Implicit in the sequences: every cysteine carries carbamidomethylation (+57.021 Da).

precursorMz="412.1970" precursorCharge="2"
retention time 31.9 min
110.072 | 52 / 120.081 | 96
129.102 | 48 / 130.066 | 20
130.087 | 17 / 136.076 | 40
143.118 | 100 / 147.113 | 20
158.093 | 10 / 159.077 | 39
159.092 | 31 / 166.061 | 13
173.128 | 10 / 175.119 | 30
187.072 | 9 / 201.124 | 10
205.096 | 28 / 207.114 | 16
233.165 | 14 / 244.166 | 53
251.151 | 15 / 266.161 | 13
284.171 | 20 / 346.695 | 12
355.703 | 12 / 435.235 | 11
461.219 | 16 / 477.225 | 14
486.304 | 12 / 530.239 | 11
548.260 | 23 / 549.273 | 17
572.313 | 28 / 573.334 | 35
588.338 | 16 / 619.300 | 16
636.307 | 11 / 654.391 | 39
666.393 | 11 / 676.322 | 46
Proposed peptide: FGAACAAR
Confidence in the match: 0.99
Competing matches: none found
PTMs: only the fixed ones
Elemental formula: C34H54N12O10S
Explained intensity: 25%
Backbone bonds with an ion: 5 of 7
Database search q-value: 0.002
Residues whose order the peaks leave open: C5-A7
Peak labels:
imm(F)	120.081
y1-NH3	158.093
y1	175.119
b2	205.096
y4	477.225
y5	548.260
y6	619.300
y7	676.322

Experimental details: The digesting enzyme was trypsin. The fragmentation method was HCD.